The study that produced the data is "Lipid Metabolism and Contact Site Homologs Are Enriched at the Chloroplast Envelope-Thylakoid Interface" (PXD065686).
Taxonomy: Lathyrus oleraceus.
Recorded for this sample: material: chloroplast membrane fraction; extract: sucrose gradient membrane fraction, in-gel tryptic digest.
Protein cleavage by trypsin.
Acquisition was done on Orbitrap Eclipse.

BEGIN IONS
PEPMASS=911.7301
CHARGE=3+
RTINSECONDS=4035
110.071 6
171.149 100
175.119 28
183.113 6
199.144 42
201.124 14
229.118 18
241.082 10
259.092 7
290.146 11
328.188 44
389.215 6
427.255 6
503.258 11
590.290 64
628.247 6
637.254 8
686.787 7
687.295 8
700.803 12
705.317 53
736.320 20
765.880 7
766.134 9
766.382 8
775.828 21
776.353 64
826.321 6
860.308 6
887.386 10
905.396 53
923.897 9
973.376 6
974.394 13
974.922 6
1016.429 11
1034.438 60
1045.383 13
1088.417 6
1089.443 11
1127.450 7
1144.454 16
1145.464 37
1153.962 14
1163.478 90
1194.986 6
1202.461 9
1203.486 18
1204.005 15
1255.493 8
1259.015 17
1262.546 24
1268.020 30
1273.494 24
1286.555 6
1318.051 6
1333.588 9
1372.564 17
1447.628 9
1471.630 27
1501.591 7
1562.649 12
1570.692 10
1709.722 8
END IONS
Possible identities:
  VVEVEDDTHFDNAVEEEADSNVDR	near certain, 99%
Calculated mass: 2732.1685 Da | Mass error: -0.0 ppm | Share of listed intensity explained: 79% | Bonds covered: 20 of 23 | Observed mass: 2732.168 Da | Order taken from the database: D6-T8
Matched peaks:
110.07,imm. H
171.15,a2
175.12,y1
199.14,b2
201.12,int. VE-CO
229.12,int. VE
241.08,int. EE-H2O
259.09,int. EE
290.15,y2
328.19,b3
389.22,y3
427.26,b4
503.26,y4
590.29,y5
700.80,b12(2+)
705.32,y6
736.32,b13(2+)
776.35,y7
905.40,y8
923.90,y16(2+)
1016.43,y9-H2O
1034.44,y9
1089.44,y19(2+)
1145.46,y10-H2O
1153.96,y20(2+)
1163.48,y10
1194.99,y21-NH3(2+)
1203.49,y21(2+)
1259.02,y22-H2O(2+)
1262.55,y11
1268.02,y22(2+)
1286.56,b11
1333.59,y12
1447.63,y13
1471.63,b13
1562.65,y14
1570.69,b14
1709.72,y15